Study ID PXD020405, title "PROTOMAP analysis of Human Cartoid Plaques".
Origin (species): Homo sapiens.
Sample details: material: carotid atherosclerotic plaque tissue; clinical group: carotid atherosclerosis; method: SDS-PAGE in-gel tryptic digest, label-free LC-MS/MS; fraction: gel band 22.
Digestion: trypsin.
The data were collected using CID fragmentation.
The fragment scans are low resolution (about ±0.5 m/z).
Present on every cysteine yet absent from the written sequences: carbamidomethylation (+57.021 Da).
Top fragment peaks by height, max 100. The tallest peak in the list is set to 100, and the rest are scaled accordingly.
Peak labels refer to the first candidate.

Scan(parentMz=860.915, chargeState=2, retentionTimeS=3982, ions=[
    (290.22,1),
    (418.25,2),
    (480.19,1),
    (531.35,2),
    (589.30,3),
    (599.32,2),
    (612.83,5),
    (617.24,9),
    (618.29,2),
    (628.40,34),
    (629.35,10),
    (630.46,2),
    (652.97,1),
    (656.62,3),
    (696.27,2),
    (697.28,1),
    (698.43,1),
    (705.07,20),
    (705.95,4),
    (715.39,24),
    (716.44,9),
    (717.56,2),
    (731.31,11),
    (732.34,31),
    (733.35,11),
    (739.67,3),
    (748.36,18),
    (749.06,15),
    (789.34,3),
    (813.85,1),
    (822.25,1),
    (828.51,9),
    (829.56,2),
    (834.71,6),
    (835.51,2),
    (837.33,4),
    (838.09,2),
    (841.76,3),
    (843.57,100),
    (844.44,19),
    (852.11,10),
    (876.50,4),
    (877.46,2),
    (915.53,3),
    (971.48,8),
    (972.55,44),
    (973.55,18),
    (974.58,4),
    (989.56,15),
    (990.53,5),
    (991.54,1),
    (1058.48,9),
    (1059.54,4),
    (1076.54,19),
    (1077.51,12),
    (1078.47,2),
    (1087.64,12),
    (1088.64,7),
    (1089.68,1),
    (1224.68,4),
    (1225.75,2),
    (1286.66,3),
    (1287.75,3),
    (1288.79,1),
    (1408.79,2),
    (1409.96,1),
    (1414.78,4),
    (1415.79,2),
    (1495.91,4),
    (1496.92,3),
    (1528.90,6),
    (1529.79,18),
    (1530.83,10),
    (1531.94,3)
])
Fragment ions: 972.55 is y9; 628.40 is y5; 732.34 is b7-NH3; 715.39 is y6; 705.07 is y13(2+); 1076.54 is b11-NH3; 748.36 is y14(2+); 973.55 is y9 iso1; 1529.79 is b15-NH3; 989.56 is b10-NH3; 1087.64 is y10; 1077.51 is b11-NH3 iso1; 731.31 is b7-H2O; 733.35 is b7-NH3 iso1; 1530.83 is b15-NH3 iso1; 852.11 is prec-H2O(2+); 629.35 is y5 iso1; 617.24 is b6-NH3; 716.44 is y6 iso1; 828.51 is y7; 1088.64 is y10 iso1; 990.53 is b10-NH3 iso1; 612.83 is y11(2+); 1224.68 is y11; 876.50 is b9-NH3; 1414.78 is b14-NH3; 1286.66 is b13-NH3; 915.53 is y8; 1287.75 is b13-NH3 iso1; 789.34 is b8-NH3; 1415.79 is b14-NH3 iso1; 618.29 is b6-NH3 iso1; 1225.75 is y11 iso1; 829.56 is y7 iso1; 418.25 is y3; 877.46 is b9-NH3 iso1; 531.35 is y4; 290.22 is y2
Rank 1: QPSPSHDGSLSPLQDR (almost certain)
Modified residues: none; Chemical formula: C71H113N23O27; Calculated monoisotopic mass: 1719.8176 Da; Intensity explained: 63%; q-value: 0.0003; Source protein: Protein phosphatase 1 regulatory subunit 14A (PPP1R14A, Q96A00); Taxon: Homo sapiens; Order not shown by the fragments: Q1-P2, P4-S5, D15-R16